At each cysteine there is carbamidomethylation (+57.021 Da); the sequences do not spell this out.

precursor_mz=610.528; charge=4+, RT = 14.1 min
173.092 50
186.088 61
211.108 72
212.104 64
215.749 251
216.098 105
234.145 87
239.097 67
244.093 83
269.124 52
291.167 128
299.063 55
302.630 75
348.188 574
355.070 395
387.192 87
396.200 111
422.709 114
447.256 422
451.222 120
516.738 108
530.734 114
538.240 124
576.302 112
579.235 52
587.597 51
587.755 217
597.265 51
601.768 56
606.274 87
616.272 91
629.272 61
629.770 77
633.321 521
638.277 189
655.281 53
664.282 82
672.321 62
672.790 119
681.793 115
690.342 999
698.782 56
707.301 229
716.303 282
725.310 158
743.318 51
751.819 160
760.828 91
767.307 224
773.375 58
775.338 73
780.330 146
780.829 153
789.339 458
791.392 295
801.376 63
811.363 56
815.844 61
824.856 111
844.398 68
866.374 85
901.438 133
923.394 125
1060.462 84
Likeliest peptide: GGATNHGGDVGHNTSSAGATGGEVGGSK (firm)
Modified residues: none | Chemical formula: C95H151N35O41 | Calculated mass: 2438.0807 Da | Intensity explained: 77% | Backbone bonds with an ion: 20 of 27 | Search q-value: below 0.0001 | Protein: Vang protein 1 (EmuJ_000237300, A0A087W1E9) | Precursor neutral mass: 2438.083 Da | Order not fixed by the main ion series: G1-A3, T4-H6, G7-D9, S27-K28
Peak assignments:
y2: 234.145
y3: 291.167
y4: 348.188
y5: 447.256
y6: 576.302
y7: 633.321
y8: 690.342
y9: 791.392
y9²⁺: 396.200
b3: 186.088
b6: 538.240
b9: 767.307
b10: 866.374
b11: 923.394
b12: 1060.462
b12²⁺: 530.734
b13²⁺: 587.755
b14²⁺: 638.277
b15²⁺: 681.793
b16²⁺: 725.310
b17²⁺: 760.828
b18²⁺: 789.339
b19²⁺: 824.856
y9-H2O: 773.375
y9-H2O²⁺: 387.192
y10-H2O²⁺: 422.709
y11-H2O: 901.438
y11-H2O²⁺: 451.222
b4-H2O: 269.124
b13-NH3²⁺: 579.235
b14-H2O²⁺: 629.272
b14-NH3²⁺: 629.770
b15-H2O²⁺: 672.790
b16-H2O²⁺: 716.303
b17-H2O²⁺: 751.819
b18-H2O²⁺: 780.330
b18-NH3²⁺: 780.829
p-NH3⁴⁺: 606.274
internal AT: 173.092
internal TN: 216.098
internal GGE: 244.093

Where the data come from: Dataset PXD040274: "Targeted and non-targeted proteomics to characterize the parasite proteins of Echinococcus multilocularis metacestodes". Sample from Echinococcus multilocularis. Recorded for this sample: material: metacestode vesicle tissue; method: nanoLC C18, Q Exactive, data-dependent label-free. The proteins had been digested by trypsin. The technique used to fragment the peptides was HCD.